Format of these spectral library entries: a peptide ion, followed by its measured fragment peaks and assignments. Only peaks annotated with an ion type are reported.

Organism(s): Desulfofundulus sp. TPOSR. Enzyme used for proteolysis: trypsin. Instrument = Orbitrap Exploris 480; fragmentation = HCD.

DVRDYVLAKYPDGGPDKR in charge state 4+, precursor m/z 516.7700
136.076:100 "immonium Y",
258.150:11 "y4^2",
303.216:16 "y2",
315.173:22 "y6^2",
421.214:16 "y8^2",
502.745:16 "y9^2",
602.310:14 "y11^2",
603.321:9 "b10-18^2",
629.337:11 "y6",
649.295:34 "b5",
658.852:12 "y12^2",
748.364:28 "b6",
841.418:31 "y8",
861.448:9 "b7",
932.488:8 "b8",
1004.486:8 "y9"
Match probability: 99%